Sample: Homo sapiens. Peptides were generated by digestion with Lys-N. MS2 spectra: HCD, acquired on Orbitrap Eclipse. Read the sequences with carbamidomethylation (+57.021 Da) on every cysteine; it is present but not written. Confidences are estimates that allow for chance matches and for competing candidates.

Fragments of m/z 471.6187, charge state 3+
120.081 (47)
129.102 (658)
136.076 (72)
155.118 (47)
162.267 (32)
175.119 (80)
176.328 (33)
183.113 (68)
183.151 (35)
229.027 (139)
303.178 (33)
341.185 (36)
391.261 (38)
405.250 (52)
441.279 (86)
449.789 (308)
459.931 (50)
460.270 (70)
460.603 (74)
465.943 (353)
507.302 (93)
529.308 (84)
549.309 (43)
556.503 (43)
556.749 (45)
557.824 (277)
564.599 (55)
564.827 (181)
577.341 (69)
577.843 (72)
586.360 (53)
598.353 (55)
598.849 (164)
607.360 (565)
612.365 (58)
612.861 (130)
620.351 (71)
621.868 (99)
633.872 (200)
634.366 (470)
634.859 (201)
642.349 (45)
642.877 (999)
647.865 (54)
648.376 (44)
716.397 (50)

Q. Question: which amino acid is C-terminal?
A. R (arginine).

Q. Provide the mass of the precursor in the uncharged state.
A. 1411.834 Da = 3 × (m/z − 1.00728).

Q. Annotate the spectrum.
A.
175.119: y1
183.113: b2-NH3
303.178: y2
441.279: y7-NH3++
449.789: y7++
465.943: parent-NH3+++
507.302: y8++
549.309: y9-NH3++
557.824: y9++
598.353: y4-NH3
598.849: y10-NH3++
607.360: y10++
633.872: y11-H2O++
634.366: y11-NH3++
642.877: y11++

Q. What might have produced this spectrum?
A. KAVTDLLGRRQR, probability 99%

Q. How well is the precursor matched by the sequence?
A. We calculate m/z 471.6197, so the error is -2.1 ppm.

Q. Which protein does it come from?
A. Actin nucleation-promoting factor WASL (WASL, O00401), residues 132 to 143.

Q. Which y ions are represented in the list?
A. y1, y2, y7, y8, y9, y10 and y11.

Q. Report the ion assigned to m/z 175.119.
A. m/z 175.119 represents y1, namely the last residue (R), charge 1+.